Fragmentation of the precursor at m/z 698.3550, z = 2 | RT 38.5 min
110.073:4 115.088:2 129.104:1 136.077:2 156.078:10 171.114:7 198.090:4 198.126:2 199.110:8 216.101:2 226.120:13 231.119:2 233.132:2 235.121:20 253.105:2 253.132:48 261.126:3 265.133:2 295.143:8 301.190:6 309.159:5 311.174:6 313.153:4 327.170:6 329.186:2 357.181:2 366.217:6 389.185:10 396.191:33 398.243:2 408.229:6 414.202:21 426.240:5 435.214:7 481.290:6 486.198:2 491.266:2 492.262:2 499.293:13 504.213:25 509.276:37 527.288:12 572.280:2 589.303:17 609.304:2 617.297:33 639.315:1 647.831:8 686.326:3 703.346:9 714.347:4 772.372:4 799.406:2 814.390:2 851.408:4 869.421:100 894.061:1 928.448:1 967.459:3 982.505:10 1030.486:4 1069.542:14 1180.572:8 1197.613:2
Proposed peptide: TPQSIPYQDLPH
Estimated confidence: 99%
Modifications: none
Molecular formula: C63H94N16O20
From protein: Monoglyceride lipase (MGLL, Q99685)
Protein positions: 10-21
Species: Homo sapiens
Order not fixed by the main ion series: Q8-D9
Fragment matches:
| m/z | ion |
|---|---|
| 110.073 | Imm-H |
| 136.077 | Imm-Y |
| 156.078 | y(1) |
| 171.114 | a(2) |
| 198.090 | int(QS-18) |
| 198.126 | int(PQ-28) |
| 199.110 | b(2) |
| 216.101 | int(QS) |
| 226.120 | int(PQ) |
| 233.132 | int(PY-28) |
| 235.121 | y(2)-18 |
| 253.132 | y(2) |
| 261.126 | int(PY) |
| 295.143 | int(PQS-18) |
| 309.159 | b(3)-18 |
| 311.174 | int(QSI-18) |
| 313.153 | int(PQS) |
| 327.170 | b(3) |
| 329.186 | int(QSI) |
| 357.181 | int(QDL) |
| 366.217 | y(3) |
| 389.185 | int(PYQ) |
| 396.191 | b(4)-18 |
| 414.202 | b(4) |
| 426.240 | int(PQSI) |
| 435.214 | y(7)^2 |
| 499.293 | a(5) |
| 504.213 | int(PYQD) |
| 509.276 | b(5)-18 |
| 527.288 | b(5) |
| 609.304 | y(5) |
| 617.297 | int(PYQDL) |
| 639.315 | y(11)-17^2 |
| 647.831 | y(11)^2 |
| 772.372 | y(6) |
| 851.408 | y(7)-18 |
| 869.421 | y(7) |
| 982.505 | y(8) |
| 1030.486 | b(9) |
| 1069.542 | y(9) |
| 1180.572 | y(10)-17 |
| 1197.613 | y(10) |

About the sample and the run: The analysed material came from Homo sapiens. How were the ions fragmented? By HCD.